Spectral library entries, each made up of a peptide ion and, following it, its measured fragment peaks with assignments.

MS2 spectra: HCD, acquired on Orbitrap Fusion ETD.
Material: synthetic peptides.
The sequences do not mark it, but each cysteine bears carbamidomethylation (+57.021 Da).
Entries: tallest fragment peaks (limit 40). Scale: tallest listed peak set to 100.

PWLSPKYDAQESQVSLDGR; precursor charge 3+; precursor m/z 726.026
[101.070, 11] [immonium Q]
[110.071, 31]
[120.081, 52]
[125.071, 20]
[129.102, 32]
[136.075, 29] [immonium Y]
[147.112, 13]
[147.413, 21]
[147.426, 12]
[175.118, 11] [y1]
[178.207, 14]
[178.224, 13]
[201.123, 12] [internal LS]
[216.097, 14] [internal SQ]
[226.156, 23] [internal PK]
[232.140, 63] [y2]
[256.144, 52] [a2]
[284.138, 76] [b2]
[397.223, 24] [b3]
[460.249, 11] [y4]
[484.252, 11] [b4]
[547.281, 100] [y5]
[646.350, 74] [y6]
[703.337, 12] [internal PKYDAQ]
[708.347, 12]
[717.334, 34]
[757.378, 13] [y7-NH3]
[774.409, 25] [y7]
[846.910, 53] [y15++]
[861.437, 64] [y8]
[890.436, 21] [y16++]
[890.932, 28] [y16++ isotope]
[938.451, 11] [y17-NH3++]
[946.975, 21] [y17++]
[990.478, 31] [y9]
[1040.512, 25] [b9-H2O]
[1045.480, 21]
[1058.527, 11] [b9]
[1175.506, 11]
[1189.576, 11] [y11]
Certainty: high